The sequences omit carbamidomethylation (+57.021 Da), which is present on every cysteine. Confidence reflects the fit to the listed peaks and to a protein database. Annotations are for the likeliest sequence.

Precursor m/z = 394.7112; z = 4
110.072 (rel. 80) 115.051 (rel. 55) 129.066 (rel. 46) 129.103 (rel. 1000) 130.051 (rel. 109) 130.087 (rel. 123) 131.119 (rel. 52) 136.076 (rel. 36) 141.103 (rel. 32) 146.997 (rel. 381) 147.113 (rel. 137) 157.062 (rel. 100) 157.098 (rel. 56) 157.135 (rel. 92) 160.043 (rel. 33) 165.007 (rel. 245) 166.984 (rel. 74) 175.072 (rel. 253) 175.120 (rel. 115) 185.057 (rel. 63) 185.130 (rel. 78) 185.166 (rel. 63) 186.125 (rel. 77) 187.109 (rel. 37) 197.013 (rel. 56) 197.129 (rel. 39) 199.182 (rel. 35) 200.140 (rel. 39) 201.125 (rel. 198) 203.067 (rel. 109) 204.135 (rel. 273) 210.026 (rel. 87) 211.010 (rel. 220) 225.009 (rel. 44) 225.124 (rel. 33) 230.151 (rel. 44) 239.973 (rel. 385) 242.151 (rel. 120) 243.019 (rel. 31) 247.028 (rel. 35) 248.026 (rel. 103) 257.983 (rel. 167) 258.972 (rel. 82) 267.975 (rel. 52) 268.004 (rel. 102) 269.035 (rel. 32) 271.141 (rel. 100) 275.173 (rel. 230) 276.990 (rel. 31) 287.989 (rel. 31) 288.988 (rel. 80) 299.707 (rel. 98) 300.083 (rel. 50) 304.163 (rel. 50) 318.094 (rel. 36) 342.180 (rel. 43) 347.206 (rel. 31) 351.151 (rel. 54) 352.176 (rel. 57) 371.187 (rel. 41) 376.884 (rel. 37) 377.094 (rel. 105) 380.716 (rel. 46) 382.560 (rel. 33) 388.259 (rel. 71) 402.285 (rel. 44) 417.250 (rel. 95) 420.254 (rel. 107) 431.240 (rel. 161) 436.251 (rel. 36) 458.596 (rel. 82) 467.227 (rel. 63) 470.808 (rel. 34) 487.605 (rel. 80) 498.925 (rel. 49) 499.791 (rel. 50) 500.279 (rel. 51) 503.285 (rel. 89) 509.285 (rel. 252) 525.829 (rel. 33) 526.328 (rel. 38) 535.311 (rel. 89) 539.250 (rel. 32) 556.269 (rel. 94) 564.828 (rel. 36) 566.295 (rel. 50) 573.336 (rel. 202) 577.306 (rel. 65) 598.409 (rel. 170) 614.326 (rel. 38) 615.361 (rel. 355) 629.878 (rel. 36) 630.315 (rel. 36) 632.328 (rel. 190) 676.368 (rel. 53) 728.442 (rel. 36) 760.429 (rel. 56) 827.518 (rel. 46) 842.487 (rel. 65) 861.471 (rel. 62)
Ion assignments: y1 +K 147.11 | y2 +G 204.14 | y3 +A 275.17 | y4 +L 388.26 | y5 +D 503.29 | y6 +E 632.33 | y7 +K 760.43 | y7^2 380.72 | y8 +T 861.47 | y8^2 431.24 | y10^2 +GV 509.29 | y11^2 +K 573.34 | y11^3 382.56 | y12^2 +I 629.88 | y12^3 420.25 | y13^3 +D 458.60 | y14^3 +S 487.61 | b2 +DS 203.07 | b3 +D 318.09 | y1-H2O 129.10 | y1-NH3 130.09 | y2-H2O 186.13 | y2-NH3 187.11 | y10-H2O^2 500.28 | b2-H2O 185.06 | b3-H2O 300.08 | a2 175.07 | int. LAG 242.15
Interpretation: DSDIKGVTKEDLAGK
Match confidence: 99%
Runners-up: none found
Modified residues: none | Molecular formula: C66H114N18O26 | Explained intensity: 41%

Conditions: Proteolytic enzyme: trypsin. Tandem mass spectra were obtained on Q Exactive.